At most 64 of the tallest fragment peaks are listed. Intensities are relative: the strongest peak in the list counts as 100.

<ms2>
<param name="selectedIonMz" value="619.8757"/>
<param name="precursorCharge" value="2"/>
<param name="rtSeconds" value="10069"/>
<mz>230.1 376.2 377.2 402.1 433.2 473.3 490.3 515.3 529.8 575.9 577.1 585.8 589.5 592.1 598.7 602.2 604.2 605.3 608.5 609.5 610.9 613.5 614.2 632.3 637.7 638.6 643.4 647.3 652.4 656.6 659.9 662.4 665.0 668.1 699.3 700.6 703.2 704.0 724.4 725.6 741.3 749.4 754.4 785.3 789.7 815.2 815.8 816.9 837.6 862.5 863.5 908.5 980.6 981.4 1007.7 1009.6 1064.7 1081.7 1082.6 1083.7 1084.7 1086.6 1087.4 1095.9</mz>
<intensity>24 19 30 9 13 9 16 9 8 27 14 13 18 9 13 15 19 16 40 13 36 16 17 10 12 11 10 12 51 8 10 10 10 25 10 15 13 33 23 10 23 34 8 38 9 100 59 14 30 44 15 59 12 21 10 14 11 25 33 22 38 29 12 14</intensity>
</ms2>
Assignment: (tmt)-FLSFLAVGR [99%]
Calculated mass: 1237.7386 Da | Bonds covered: 8 of 8 | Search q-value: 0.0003 | Protein match: Amyloid beta precursor protein binding family B member 1 (APBB1, O00213) | Residues: 608-616 | Precursor neutral mass: 1237.737 Da
Ion assignments:
377.2 → b1
402.1 → y4
490.3 → b2
515.3 → y5
610.9 → p-H2O(2+)
662.4 → y6
724.4 → b4
749.4 → y7
837.6 → b5
862.5 → y8
863.5 → y8 isotope
908.5 → b6
1007.7 → b7
1064.7 → b8

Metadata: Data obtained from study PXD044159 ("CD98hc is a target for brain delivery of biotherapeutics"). organism=Homo sapiens. Digestion: trypsin. The fragmentation method was CID, and the measurements were made on Orbitrap Fusion. Fragment tolerance: 0.5 m/z.